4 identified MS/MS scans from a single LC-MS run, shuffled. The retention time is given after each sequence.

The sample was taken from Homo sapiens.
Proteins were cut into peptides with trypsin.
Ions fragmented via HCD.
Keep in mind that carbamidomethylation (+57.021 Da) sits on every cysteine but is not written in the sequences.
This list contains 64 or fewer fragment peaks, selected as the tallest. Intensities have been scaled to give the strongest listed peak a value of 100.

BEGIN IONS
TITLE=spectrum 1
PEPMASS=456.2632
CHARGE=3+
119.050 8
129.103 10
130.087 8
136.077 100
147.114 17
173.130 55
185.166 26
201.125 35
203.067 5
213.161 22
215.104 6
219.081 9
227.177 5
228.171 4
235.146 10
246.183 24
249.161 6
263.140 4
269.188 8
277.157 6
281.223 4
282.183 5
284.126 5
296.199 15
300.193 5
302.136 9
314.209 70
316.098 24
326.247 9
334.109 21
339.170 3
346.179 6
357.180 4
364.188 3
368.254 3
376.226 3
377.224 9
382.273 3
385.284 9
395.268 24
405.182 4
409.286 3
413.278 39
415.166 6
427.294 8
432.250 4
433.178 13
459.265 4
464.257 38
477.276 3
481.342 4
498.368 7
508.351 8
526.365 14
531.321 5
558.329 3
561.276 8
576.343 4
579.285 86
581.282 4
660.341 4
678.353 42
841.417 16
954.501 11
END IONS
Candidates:
* SLLVLYVDSMVK, 99%
Identified fragments:
* 147.114 = y1
* 246.183 = y2
* 377.224 = y3
* 464.257 = y4
* 579.285 = y5
* 678.353 = y6
* 841.417 = y7
* 954.501 = y8
* 201.125 = b2
* 314.209 = b3
* 413.278 = b4
* 526.365 = b5
* 129.103 = y1-18
* 130.087 = y1-17
* 228.171 = y2-18
* 561.276 = y5-18
* 660.341 = y6-18
* 296.199 = b3-18
* 395.268 = b4-18
* 508.351 = b5-18
* 173.130 = a2
* 385.284 = a4
* 498.368 = a5
* 185.166 = int LV-28
* 203.067 = int DS
* 213.161 = int LV
* 215.104 = int VD
* 219.081 = int SM
* 227.177 = int LL
* 235.146 = int YV-28
* 249.161 = int LY-28
* 263.140 = int YV
* 277.157 = int LY
* 284.126 = int VDS-18
* 302.136 = int VDS
* 316.098 = int DSM-18
* 326.247 = int LLV
* 334.109 = int DSM
* 376.226 = int VLY
* 433.178 = int VDSM
* 136.077 = imm(Y)
RT (min): 60.3

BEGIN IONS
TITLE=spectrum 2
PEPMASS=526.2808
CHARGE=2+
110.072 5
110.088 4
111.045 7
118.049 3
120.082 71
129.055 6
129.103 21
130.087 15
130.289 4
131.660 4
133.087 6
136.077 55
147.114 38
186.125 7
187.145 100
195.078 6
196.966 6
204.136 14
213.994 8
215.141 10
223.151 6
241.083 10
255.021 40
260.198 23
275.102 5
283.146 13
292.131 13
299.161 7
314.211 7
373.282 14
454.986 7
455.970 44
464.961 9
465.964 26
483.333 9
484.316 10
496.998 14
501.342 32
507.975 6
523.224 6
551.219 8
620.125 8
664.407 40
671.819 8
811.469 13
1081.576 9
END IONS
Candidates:
* (pyro)-QEFYQLLK, 99%
Identified fragments:
* 147.114 = y1
* 260.198 = y2
* 373.282 = y3
* 501.342 = y4
* 664.407 = y5
* 811.469 = y6
* 241.083 = b2
* 551.219 = b4
* 129.103 = y1-18
* 130.087 = y1-17
* 483.333 = y4-18
* 484.316 = y4-17
* 523.224 = a4
* 292.131 = int YQ
* 120.082 = imm(F)
* 136.077 = imm(Y)
RT (min): 66.0

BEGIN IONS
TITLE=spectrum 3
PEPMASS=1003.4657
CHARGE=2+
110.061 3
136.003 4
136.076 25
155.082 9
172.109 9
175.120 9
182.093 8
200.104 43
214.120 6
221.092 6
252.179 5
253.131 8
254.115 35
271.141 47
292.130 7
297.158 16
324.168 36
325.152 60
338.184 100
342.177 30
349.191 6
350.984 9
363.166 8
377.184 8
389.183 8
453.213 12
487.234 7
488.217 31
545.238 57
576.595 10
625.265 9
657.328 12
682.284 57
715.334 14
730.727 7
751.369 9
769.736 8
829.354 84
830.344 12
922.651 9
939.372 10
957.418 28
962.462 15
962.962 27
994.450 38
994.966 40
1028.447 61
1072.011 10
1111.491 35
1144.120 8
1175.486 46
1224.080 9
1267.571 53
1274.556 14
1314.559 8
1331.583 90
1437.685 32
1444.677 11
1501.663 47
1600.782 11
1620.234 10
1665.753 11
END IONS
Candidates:
* QAAAYGLGVM(ox)AQFGGDDYR, 99%
Identified fragments:
* 175.120 = y1
* 338.184 = y2
* 453.213 = y3
* 625.265 = y5
* 682.284 = y6
* 829.354 = y7
* 957.418 = y8
* 1028.447 = y9
* 1175.486 = y10
* 1274.556 = y11
* 1331.583 = y12
* 1444.677 = y13
* 1501.663 = y14
* 200.104 = b2
* 271.141 = b3
* 342.177 = b4
* 1111.491 = y10-64
* 1314.559 = y12-17
* 1437.685 = y14-64
* 182.093 = b2-18
* 253.131 = b3-18
* 254.115 = b3-17
* 324.168 = b4-18
* 325.152 = b4-17
* 487.234 = b5-18
* 488.217 = b5-17
* 545.238 = b6-17
* 172.109 = a2
* 994.450 = p-18(2+)
* 994.966 = p-17(2+)
* 214.120 = int AAA
* 221.092 = int YG
* 292.130 = int AYG
* 377.184 = int AAAY
* 136.076 = imm(Y)
RT (min): 46.8

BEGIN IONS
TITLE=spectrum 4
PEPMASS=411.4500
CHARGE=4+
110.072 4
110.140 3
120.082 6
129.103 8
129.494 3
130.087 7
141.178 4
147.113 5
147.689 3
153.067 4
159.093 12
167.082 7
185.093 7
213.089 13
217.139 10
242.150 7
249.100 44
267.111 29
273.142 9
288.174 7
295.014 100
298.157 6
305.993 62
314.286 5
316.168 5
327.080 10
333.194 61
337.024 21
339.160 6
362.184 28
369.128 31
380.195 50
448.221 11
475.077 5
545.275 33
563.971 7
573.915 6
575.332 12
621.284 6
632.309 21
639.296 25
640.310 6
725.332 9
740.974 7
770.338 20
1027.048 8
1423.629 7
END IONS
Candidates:
* EHIMQMLQSPDWK, 99%
Identified fragments:
* 147.113 = y1
* 333.194 = y2
* 448.221 = y3
* 545.275 = y4
* 273.142 = y4(2+)
* 632.309 = y5
* 267.111 = b2
* 380.195 = b3
* 639.296 = b5
* 770.338 = b6
* 129.103 = y1-18
* 130.087 = y1-17
* 316.168 = y2-17
* 249.100 = b2-18
* 362.184 = b3-18
* 621.284 = b5-18
* 167.082 = int SP-18
* 185.093 = int SP
* 213.089 = int PD
* 242.150 = int LQ
* 110.072 = imm(H)
* 159.093 = imm(W)
RT (min): 50.3